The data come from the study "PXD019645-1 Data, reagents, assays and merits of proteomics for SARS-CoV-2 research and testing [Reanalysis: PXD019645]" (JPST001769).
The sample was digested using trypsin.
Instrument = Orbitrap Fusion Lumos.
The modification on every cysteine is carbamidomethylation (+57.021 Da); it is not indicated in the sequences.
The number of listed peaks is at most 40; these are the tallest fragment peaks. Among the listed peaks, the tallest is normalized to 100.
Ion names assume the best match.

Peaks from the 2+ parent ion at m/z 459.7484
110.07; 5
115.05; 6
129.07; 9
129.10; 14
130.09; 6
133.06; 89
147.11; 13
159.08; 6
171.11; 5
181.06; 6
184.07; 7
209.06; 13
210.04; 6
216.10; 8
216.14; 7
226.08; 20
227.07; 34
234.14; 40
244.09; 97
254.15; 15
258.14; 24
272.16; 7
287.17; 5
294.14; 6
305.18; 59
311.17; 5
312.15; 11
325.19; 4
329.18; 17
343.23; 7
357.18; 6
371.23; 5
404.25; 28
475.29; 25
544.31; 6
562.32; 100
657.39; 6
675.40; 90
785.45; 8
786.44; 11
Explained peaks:
147.11	y1 +K
234.14	y2 +S
305.18	y3 +A
404.25	y4 +V
475.29	y5 +A
562.32	y6 +S
675.40	y7 +L
244.09	b2 +DQ
357.18	b3 +L
129.10	y1-H2O
130.09	y1-NH3
216.14	y2-H2O
287.17	y3-H2O
544.31	y6-H2O
657.39	y7-H2O
785.45	y8-H2O
786.44	y8-NH3
226.08	b2-H2O
227.07	b2-NH3
216.10	a2
329.18	a3
159.08	int. SA
171.11	int. AV
254.15	int. LSA-H2O
258.14	int. SAV
272.16	int. LSA
371.23	int. LSAV
Proposed peptide: DQLSAVASK 0.99
PTMs: none; Molecular formula: C38H67N11O15; Theoretical neutral mass: 917.4818 Da; Residues whose order the peaks leave open: D1-Q2